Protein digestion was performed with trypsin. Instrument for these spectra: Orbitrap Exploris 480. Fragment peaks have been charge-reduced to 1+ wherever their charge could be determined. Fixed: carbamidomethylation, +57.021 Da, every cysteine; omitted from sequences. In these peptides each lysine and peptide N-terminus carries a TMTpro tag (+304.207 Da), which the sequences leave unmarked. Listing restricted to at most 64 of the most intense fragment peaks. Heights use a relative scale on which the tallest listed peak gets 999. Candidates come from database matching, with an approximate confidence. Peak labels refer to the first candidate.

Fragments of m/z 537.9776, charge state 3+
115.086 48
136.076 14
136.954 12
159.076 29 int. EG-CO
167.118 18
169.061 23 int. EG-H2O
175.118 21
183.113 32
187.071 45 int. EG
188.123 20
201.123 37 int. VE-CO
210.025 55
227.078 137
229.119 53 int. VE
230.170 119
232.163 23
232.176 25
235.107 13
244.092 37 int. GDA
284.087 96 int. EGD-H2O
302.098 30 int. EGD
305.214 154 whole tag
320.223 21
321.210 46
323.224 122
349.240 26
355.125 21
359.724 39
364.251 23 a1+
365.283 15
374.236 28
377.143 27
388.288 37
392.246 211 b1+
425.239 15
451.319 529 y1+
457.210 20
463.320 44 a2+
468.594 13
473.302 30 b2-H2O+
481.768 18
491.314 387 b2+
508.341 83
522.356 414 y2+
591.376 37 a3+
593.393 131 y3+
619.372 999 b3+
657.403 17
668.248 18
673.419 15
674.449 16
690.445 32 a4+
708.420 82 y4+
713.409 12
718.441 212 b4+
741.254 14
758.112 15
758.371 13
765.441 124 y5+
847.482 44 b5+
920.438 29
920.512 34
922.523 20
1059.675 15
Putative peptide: SVQVEGDAAK [very strong]
Mods: only the fixed ones | Calculated monoisotopic mass: 1610.9125 Da | Matched intensity: 75% | Backbone bonds with an ion: 9 of 9 | Precursor neutral mass: 1610.911 Da | Termini: one end was not made by the enzyme | Residues the ladder does not order: none